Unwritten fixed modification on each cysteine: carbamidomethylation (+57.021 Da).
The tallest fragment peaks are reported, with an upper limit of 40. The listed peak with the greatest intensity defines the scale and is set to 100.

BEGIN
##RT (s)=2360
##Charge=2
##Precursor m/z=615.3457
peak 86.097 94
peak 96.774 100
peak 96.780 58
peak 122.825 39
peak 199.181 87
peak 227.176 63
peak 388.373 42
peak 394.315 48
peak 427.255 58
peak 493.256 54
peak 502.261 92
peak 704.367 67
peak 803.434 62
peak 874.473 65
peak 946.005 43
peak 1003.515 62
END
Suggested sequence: IIEAVKENASR [strong, 90%]
PTMs: none
Error: -0.6 ppm
Explained intensity: 68%
Precursor neutral mass: 1228.677 Da
Marked peaks: 86.097 immonium L/I, 199.181 a2, 227.176 b2, 427.255 b4, 493.256 y9-H2O++, 502.261 y9++, 704.367 y6, 803.434 y7, 874.473 y8, 1003.515 y9

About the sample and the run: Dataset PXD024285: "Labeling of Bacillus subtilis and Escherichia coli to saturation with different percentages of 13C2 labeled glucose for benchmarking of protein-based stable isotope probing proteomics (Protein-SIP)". Species in the dataset: Escherichia coli and Bacillus subtilis subsp. subtilis 6051-HGW. Sample details: strain: ATCC 6051; material: cells; medium: Bacillus minimal medium with glucose; treatment: glucose-2-13C labeling; dose: 0% 13C2 glucose (natural abundance). The protease used was trypsin. Spectra were acquired by HCD fragmentation; the instrument was Q Exactive Plus.